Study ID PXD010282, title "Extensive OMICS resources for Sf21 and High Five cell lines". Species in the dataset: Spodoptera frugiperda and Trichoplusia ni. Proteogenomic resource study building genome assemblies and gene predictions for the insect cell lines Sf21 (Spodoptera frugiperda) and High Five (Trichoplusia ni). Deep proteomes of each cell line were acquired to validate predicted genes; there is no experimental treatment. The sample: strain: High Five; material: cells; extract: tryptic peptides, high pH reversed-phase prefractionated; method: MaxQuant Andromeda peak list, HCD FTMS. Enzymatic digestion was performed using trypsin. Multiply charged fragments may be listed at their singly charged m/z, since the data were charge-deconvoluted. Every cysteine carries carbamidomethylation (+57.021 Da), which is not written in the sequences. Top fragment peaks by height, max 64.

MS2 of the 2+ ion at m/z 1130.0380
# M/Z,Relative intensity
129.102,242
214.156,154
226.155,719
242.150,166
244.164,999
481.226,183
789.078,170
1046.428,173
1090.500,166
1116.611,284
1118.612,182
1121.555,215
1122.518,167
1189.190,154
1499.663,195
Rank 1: QLFEPKPVDDDDETDATVPK
Conf.: 0.60
Observed mass: 2258.061 Da
Peak identities: 129.102 (y1-H2O), 214.156 (a2), 226.155 (y2-H2O), 242.150 (b2), 244.164 (y2), 1090.500 (y10), 1499.663 (y14-NH3)